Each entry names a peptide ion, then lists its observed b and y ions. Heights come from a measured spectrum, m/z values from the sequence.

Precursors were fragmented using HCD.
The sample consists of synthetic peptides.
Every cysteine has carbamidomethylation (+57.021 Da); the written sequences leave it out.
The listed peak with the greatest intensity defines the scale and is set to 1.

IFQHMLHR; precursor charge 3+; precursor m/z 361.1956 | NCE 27
175.12 [0.511] "y1"
261.16 [0.023] "b2"
278.65 [0.024] "y4^2+"
312.18 [0.332] "y2"
347.18 [0.916] "y5^2+"
411.21 [0.111] "y6^2+"
425.26 [0.479] "y3"
484.75 [0.889] "y7^2+"
556.30 [0.844] "y4"
657.32 [0.062] "b5"
693.36 [1.000] "y5"
821.42 [0.023] "y6"

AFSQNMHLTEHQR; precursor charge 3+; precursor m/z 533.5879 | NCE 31
175.12 [0.103] "y1"
219.11 [0.137] "b2"
303.18 [0.045] "y2"
306.14 [0.043] "b3"
392.21 [0.026] "y6^2+"
440.24 [0.105] "y3"
460.74 [0.110] "y7^2+"
515.74 [0.023] "b9^2+"
526.26 [0.068] "y8^2+"
569.28 [0.065] "y4"
583.28 [0.171] "y9^2+"
647.31 [0.080] "y10^2+"
670.33 [0.214] "y5"
690.83 [1.000] "y11^2+"
764.36 [0.107] "y12^2+"
783.41 [0.186] "y6"
920.47 [0.184] "y7"
1051.51 [0.043] "y8"
1165.55 [0.045] "y9"

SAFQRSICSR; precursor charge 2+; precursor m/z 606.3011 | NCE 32
159.08 [0.375] "b2"
175.12 [0.883] "y1"
262.15 [0.229] "y2"
306.14 [0.207] "b3"
389.70 [0.083] "y6^2+"
422.18 [0.347] "y3"
434.20 [0.078] "b4"
453.73 [0.067] "y7^2+"
527.27 [0.173] "y8^2+"
535.27 [0.158] "y4"
562.79 [0.077] "y9^2+"
590.30 [0.298] "b5"
622.30 [1.000] "y5"
677.34 [0.118] "b6"
790.42 [0.296] "b7"
906.46 [0.068] "y7"
950.45 [0.256] "b8"
1037.48 [0.407] "b9"

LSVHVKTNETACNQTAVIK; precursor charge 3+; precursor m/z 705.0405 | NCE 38
147.11 [1.000] "y1"
201.12 [0.490] "b2"
260.20 [0.883] "y2"
359.27 [0.343] "y3"
430.30 [0.471] "y4"
437.25 [0.845] "b4"
531.35 [0.489] "y5"
536.32 [0.697] "b5"
555.30 [0.072] "b10^2+"
659.41 [0.218] "y6"
664.41 [0.083] "b6"
727.86 [0.074] "b13^2+"
773.45 [0.586] "y7"
791.89 [0.072] "b14^2+"
879.50 [0.106] "b8"
933.48 [0.617] "y8"
1004.52 [0.528] "y9"
1105.57 [0.093] "y10"
1180.63 [0.086] "b11"

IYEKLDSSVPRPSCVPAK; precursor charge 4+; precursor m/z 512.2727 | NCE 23
147.11 [0.020] "y1"
277.15 [0.061] "b2"
315.20 [0.012] "y3"
337.85 [0.024] "y9^3+"
381.71 [0.018] "b6^2+"
467.24 [0.013] "y13^3+"
468.74 [0.017] "b8^2+"
506.27 [0.444] "y9^2+"
518.27 [0.019] "b9^2+"
547.63 [0.048] "y15^3+"
555.81 [0.027] "y10^2+"
590.65 [0.450] "y16^3+"
599.32 [0.031] "y11^2+"
642.84 [0.031] "y12^2+"
645.00 [1.000] "y17^3+"
700.35 [0.027] "y13^2+"
756.90 [0.042] "y14^2+"
820.94 [0.012] "y15^2+"
936.47 [0.036] "b8"

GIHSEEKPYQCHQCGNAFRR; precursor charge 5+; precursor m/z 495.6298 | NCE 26
171.11 [0.074] "b2"
175.12 [0.067] "y1"
308.17 [0.140] "b3"
336.83 [0.050] "y8^3+"
360.70 [0.024] "y6^2+"
391.20 [0.049] "b7^2+"
395.20 [0.026] "b4"
435.86 [0.033] "y10^3+"
440.71 [0.158] "y7^2+"
478.55 [0.037] "y11^3+"
489.55 [0.392] "b12^3+"
504.74 [0.254] "y8^2+"
524.25 [0.095] "b5"
532.24 [0.034] "b13^3+"
532.90 [0.142] "y12^3+"
565.25 [1.000] "y13^3+"
573.27 [0.093] "y9^2+"
653.29 [0.226] "y10^2+"
653.29 [0.226] "b6"
665.30 [0.049] "b11^2+"
717.32 [0.072] "y11^2+"
722.99 [0.059] "y17^3+"
733.83 [0.039] "b12^2+"
781.38 [0.063] "b7"

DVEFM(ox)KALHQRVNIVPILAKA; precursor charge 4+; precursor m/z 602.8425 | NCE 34
215.10 [0.831] "b2"
218.15 [1.000] "y2"
289.19 [0.494] "y3"
306.71 [0.516] "y6^2+"
344.15 [0.190] "b3"
356.24 [0.019] "y7^2+"
383.68 [0.011] "b6^2+"
402.27 [0.345] "y4"
457.90 [0.023] "b11^3+"
486.97 [0.034] "y13^3+"
490.92 [0.034] "b12^3+"
491.21 [0.031] "b4"
515.36 [0.104] "y5"
528.94 [0.419] "b13^3+"
544.27 [0.012] "b9^2+"
566.63 [0.345] "b14^3+"
599.65 [0.328] "b15^3+"
612.41 [0.930] "y6"
632.00 [0.077] "b16^3+"
638.25 [0.018] "b5"
640.05 [0.065] "y17^3+"
661.42 [0.088] "y12^2+"
686.35 [0.111] "b11^2+"
689.07 [0.164] "y18^3+"
707.39 [0.020] "b18^3+"
729.95 [0.100] "y13^2+"
732.09 [0.354] "y19^3+"
735.88 [0.037] "b12^2+"
786.49 [0.053] "y14^2+"
792.90 [0.615] "b13^2+"
822.01 [0.067] "y15^2+"
837.38 [0.032] "b7"
849.44 [0.505] "b14^2+"
886.06 [0.051] "y16^2+"
898.98 [0.366] "b15^2+"
947.50 [0.049] "b16^2+"
1004.05 [0.158] "b17^2+"
1060.59 [0.030] "b18^2+"

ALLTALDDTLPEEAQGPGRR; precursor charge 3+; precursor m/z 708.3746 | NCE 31
175.12 [0.036] "y1"
185.13 [0.444] "b2"
298.21 [0.110] "b3"
371.21 [0.020] "y7^2+"
399.26 [0.073] "b4"
435.73 [0.024] "y8^2+"
470.30 [0.052] "b5"
485.29 [0.004] "y4"
542.32 [0.008] "y5"
548.78 [0.140] "y10^2+"
583.38 [0.011] "b6"
605.32 [0.060] "y11^2+"
655.84 [0.348] "y12^2+"
713.36 [0.388] "y13^2+"
741.41 [0.031] "y7"
770.87 [0.570] "y14^2+"
827.41 [0.691] "y15^2+"
862.93 [0.736] "y16^2+"
870.45 [0.015] "y8"
913.46 [1.000] "y17^2+"
970.00 [0.435] "y18^2+"
975.00 [0.005] "b19^2+"
1026.54 [0.011] "y19^2+"
1096.55 [0.026] "y10"

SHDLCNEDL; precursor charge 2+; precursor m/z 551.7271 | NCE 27
132.10 [0.632] "y1"
225.10 [0.174] "b2"
247.13 [0.863] "y2"
307.12 [0.039] "b5^2+"
340.13 [0.246] "b3"
364.15 [0.066] "b6^2+"
376.17 [0.037] "y3"
428.67 [0.259] "b7^2+"
453.21 [0.477] "b4"
486.18 [0.124] "b8^2+"
490.21 [0.040] "y4"
613.24 [0.659] "b5"
650.24 [0.023] "y5"
727.28 [0.507] "b6"
856.33 [0.809] "b7"
971.35 [1.000] "b8"

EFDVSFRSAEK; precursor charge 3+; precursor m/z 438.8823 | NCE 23
147.11 [0.023] "y1"
276.16 [0.002] "y2"
277.12 [0.006] "b2"
295.67 [0.019] "y5^2+"
347.19 [0.005] "y3"
369.20 [0.097] "y6^2+"
412.72 [1.000] "y7^2+"
434.22 [0.013] "y4"
462.25 [0.233] "y8^2+"
519.76 [0.624] "y9^2+"
590.33 [0.002] "y5"
593.30 [0.037] "y10^2+"
737.39 [0.006] "y6"
824.43 [0.017] "y7"

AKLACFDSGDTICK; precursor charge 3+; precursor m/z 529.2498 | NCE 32
147.11 [0.148] "y1"
200.14 [0.286] "b2"
261.14 [0.043] "y4^2+"
272.65 [0.048] "b5^2+"
307.14 [1.000] "y2"
313.22 [0.169] "b3"
318.65 [0.012] "y5^2+"
384.26 [0.166] "b4"
390.68 [0.033] "y7^2+"
403.70 [0.021] "b7^2+"
420.23 [0.283] "y3"
447.21 [0.029] "b8^2+"
521.28 [0.457] "y4"
544.29 [0.334] "b5"
601.74 [0.019] "y10^2+"
636.30 [0.325] "y5"
691.36 [0.097] "b6"
693.32 [0.529] "y6"
757.85 [0.016] "y13^2+"
780.36 [0.558] "y7"
806.39 [0.170] "b7"
893.42 [0.014] "b8"
895.38 [0.260] "y8"
950.44 [0.015] "b9"
1042.45 [0.053] "y9"
1065.47 [0.021] "b10"
1166.51 [0.011] "b11"
1202.48 [0.008] "y10"
1273.52 [0.007] "y11"
1279.60 [0.007] "b12"

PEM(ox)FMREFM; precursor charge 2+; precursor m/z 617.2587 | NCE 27
150.06 [0.182] "y1"
227.10 [0.630] "b2"
297.13 [0.128] "y2"
374.14 [0.339] "b3"
404.68 [0.058] "b6^2+"
469.20 [0.325] "b7^2+"
504.21 [0.053] "y7^2+"
521.21 [0.094] "b4"
542.73 [0.533] "b8^2+"
568.73 [0.028] "y8^2+"
582.27 [0.275] "y4"
652.25 [0.050] "b5"
713.31 [0.270] "y5"
808.35 [0.051] "b6"
860.38 [0.640] "y6"
937.39 [0.188] "b7"
1007.41 [1.000] "y7"
1084.46 [0.154] "b8"
1136.46 [0.539] "y8"